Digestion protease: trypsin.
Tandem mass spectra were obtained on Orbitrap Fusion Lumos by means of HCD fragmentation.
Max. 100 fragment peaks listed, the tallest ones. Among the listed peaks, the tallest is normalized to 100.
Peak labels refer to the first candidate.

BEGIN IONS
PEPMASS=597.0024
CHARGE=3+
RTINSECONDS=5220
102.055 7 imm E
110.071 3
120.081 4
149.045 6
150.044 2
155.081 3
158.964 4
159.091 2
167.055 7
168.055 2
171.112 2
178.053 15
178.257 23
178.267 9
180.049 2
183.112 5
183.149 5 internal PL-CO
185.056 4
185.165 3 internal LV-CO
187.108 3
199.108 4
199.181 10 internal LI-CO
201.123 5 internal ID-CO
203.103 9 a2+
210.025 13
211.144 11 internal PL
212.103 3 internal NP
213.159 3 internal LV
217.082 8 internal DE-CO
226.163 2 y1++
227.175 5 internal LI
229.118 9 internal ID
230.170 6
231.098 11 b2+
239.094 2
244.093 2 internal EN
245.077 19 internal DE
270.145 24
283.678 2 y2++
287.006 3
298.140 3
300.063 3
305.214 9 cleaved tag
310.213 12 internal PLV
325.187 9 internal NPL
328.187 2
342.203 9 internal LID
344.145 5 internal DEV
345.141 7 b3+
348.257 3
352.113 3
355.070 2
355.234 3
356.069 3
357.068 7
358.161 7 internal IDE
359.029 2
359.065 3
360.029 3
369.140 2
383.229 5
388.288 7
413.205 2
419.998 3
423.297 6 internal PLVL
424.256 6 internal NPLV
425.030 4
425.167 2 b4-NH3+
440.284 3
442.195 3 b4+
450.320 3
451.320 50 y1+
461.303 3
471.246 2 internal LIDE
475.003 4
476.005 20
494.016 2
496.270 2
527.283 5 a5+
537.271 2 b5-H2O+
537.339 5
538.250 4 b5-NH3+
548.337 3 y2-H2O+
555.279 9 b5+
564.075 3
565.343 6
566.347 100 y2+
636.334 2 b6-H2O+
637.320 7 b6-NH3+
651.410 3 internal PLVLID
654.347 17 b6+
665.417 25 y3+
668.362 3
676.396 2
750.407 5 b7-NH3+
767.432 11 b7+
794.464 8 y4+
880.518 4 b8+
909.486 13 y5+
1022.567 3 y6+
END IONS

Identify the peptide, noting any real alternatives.
TENPLVLIDEVDK(tmtpro) 99%

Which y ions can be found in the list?
y1, y2, y3, y4, y5 and y6.

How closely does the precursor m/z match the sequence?
m/z calculated: 597.0020. Resulting error: +0.7 ppm.

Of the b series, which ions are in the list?
b2, b3, b4, b5, b6, b7 and b8.